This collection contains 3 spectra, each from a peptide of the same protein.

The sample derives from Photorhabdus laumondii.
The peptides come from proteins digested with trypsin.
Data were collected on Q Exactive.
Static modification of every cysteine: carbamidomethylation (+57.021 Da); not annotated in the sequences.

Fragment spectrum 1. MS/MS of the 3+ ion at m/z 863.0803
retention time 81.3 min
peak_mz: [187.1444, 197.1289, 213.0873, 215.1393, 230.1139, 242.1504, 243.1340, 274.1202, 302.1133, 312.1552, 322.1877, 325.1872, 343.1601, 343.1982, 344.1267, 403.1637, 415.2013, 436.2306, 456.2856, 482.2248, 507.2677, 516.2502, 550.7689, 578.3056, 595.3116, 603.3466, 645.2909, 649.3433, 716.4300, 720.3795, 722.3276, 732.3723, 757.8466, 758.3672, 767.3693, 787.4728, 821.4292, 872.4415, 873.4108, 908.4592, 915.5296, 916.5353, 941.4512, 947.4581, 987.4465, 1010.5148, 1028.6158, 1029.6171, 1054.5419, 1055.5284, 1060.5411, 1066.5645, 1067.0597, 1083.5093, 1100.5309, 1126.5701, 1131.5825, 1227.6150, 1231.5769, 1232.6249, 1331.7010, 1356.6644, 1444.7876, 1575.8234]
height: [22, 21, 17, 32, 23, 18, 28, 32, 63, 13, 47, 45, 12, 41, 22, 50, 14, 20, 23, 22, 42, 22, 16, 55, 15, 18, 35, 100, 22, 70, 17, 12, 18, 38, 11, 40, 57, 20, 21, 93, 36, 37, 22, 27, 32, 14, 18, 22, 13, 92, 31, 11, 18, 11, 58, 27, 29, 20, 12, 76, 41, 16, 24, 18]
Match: IECLELDNLMETAFSTAAAANFR
Probability: 99%
Fragment annotation: {"y6": 649.3433, "y9": 908.4592, "y10": 1055.5284, "y7": 720.3795, "b9": 1100.5309, "y8": 821.4292, "y5": 578.3056, "b3": 403.1637, "y2": 322.1877, "y4": 507.2677, "b5": 645.2909, "a2": 215.1393, "b8": 987.4465, "internal CL": 274.1202, "b2": 243.1340, "y11": 1126.5701, "b4": 516.2502, "b7": 873.4108, "y3": 436.2306, "y12": 1227.6150, "y13": 1356.6644, "internal LDN": 343.1601, "b10": 1231.5769, "b9-NH3": 1083.5093}
Probably co-isolated: ITQLLNESLMLVTALNTHIGYDK (3+, m/z 863.13): b3 343.1982, b4 456.2856, y4 482.2248, y5 595.3116, y6 732.3723, y8 947.4581, y9 1060.5411, y10 1131.5825, y11 1232.6249, y12 1331.7010, y13 1444.7876, y14 1575.8234

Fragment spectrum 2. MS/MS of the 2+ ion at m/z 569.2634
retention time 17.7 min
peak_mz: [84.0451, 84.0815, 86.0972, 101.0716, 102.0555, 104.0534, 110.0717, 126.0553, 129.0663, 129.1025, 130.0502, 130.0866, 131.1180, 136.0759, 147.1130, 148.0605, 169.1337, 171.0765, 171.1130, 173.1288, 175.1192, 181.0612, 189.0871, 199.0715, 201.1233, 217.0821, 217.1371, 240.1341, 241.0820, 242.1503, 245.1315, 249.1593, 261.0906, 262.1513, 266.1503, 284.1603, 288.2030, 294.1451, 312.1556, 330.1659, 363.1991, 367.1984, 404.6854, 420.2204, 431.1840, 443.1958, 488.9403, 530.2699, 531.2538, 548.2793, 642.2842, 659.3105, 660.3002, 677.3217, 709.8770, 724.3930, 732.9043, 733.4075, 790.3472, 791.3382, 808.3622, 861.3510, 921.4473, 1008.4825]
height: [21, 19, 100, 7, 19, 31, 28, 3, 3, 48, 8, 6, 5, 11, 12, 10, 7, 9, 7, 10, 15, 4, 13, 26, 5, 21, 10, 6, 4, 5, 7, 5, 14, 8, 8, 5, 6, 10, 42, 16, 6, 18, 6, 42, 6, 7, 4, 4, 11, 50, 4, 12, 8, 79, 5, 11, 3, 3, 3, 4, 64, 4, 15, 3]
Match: ESLMEQGTSR
Probability: 99%
Fragment annotation: {"imm L/I": 86.0972, "y6": 677.3217, "y7": 808.3622, "y5": 548.2793, "y4": 420.2204, "b3-H2O": 312.1556, "imm M": 104.0534, "b2-H2O": 199.0715, "b2": 217.0821, "imm E-H2O": 84.0451, "a1": 102.0555, "b3": 330.1659, "y1": 175.1192, "y8": 921.4473, "internal ME": 261.0906, "a2": 189.0871, "y6-H2O": 659.3105, "y5-NH3": 531.2538, "internal SL-CO": 173.1288, "internal LM-CO": 217.1371, "y2": 262.1513, "y6-NH3": 660.3002, "imm Q": 101.0716, "b4-H2O": 443.1958, "internal LM": 245.1315, "y7++": 404.6854, "y3": 363.1991, "internal SL": 201.1233, "y7-NH3": 791.3382, "y5-H2O": 530.2699, "y9": 1008.4825, "y7-H2O": 790.3472}

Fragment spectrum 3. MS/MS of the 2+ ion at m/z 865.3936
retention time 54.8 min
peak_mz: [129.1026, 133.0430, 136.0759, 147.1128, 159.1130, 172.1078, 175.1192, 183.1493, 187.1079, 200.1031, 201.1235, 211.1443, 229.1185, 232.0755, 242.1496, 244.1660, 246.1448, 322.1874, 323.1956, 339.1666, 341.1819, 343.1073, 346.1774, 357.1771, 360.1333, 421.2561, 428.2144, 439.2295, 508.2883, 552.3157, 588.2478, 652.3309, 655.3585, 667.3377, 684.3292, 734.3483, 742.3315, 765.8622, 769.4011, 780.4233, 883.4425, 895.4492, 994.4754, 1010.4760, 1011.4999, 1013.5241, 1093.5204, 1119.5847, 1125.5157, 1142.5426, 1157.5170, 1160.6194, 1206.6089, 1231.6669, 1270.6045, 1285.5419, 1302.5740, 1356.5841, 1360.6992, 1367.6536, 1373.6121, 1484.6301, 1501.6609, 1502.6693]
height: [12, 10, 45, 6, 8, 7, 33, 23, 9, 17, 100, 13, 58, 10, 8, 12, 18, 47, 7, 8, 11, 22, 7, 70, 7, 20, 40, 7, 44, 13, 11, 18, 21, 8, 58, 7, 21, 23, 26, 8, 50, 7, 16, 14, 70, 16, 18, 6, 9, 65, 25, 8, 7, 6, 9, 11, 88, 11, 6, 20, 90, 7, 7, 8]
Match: DLQACMQNNFSVFR
Probability: 99%
Fragment annotation: {"a2": 201.1235, "y11": 1373.6121, "y10": 1302.5740, "y8": 1011.4999, "b3": 357.1771, "y9": 1142.5426, "b2": 229.1185, "y7": 883.4425, "y2": 322.1874, "y4": 508.2883, "b4": 428.2144, "y1": 175.1192, "y6": 769.4011, "y12-H2O++": 742.3315, "y5": 655.3585, "y3": 421.2561, "internal QA": 200.1031, "y8-NH3": 994.4754, "y10-NH3": 1285.5419, "y11-NH3": 1356.5841, "b5": 588.2478, "imm C(cam)": 133.0430, "internal AC": 232.0755, "internal SV": 187.1079, "y9-NH3": 1125.5157, "b3-H2O": 339.1666, "internal LQ": 242.1496, "internal SV-CO": 159.1130, "y12 M+1": 1502.6693, "internal QAC": 360.1333, "y12": 1501.6609, "internal QA-CO": 172.1078, "y12-NH3": 1484.6301, "y2 M+1": 323.1956}
Probably co-isolated: LSYPIM[Oxidation]DDLDIYTR (2+, m/z 865.92): y3 439.2295, y4 552.3157, y5 667.3377, y6 780.4233, y7 895.4492, y8 1010.4760, y9 1157.5170, y10 1270.6045, y11 1367.6536

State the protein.
Succinate dehydrogenase flavoprotein subunit (sdhA, A0A6L9JG92).

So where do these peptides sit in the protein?
ESLMEQGTSR (421-430), DLQACMQNNFSVFR (462-475), IECLELDNLMETAFSTAAAANFR (511-533).

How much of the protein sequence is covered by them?
8% coverage, from 47 of 588 residues.